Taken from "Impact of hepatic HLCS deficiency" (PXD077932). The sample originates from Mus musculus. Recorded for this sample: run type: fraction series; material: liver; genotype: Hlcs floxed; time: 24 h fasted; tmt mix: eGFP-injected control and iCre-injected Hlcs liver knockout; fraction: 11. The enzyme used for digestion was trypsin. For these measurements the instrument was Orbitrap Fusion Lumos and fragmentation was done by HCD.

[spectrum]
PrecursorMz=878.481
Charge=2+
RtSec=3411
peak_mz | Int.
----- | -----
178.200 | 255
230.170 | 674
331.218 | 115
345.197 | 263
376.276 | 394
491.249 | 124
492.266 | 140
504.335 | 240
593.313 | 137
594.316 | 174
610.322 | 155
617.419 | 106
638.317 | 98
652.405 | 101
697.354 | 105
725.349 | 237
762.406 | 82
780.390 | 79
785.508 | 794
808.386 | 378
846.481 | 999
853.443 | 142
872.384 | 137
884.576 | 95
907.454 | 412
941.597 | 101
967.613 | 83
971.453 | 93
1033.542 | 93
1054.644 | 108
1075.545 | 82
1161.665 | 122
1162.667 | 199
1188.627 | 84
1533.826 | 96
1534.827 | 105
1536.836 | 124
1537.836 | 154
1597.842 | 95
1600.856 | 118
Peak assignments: y1 376.276; y2 504.335; y3 617.419; y5 785.508; y6 884.576; b1 331.218; b2 491.249; b3 638.317; b4 725.349; b5 872.384; b6 971.453; y7-CH4SO 967.613; y8-CH4SO 1054.644; b5-CH4SO 808.386; b6-CH4SO 907.454; b8-CH4SO 1075.545; b9-CH4SO 1188.627; a3 610.322; a4 697.354; parent-CH4SO^2 846.481; tag ion 230.170
Potential peptides:
1. (tmt)-TC(cam)FSM(ox)VPALQK(tmt), probability 99%
PTMs: a TMT 6/10/11-plex tag on the N-terminus, carbamidomethylation on C2, oxidation on M5 and a TMT 6/10/11-plex tag on K11
Chemical formula: C72[13C]8H132N16[15N]2O21S2
Calculated mass: 1754.9465 Da
Explained intensity: 68%
Bonds covered: 9 of 10
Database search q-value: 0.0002
Source protein: Isochorismatase domain-containing protein 2A (Isoc2a, P85094)
Order not fixed by the main ion series: P7-A8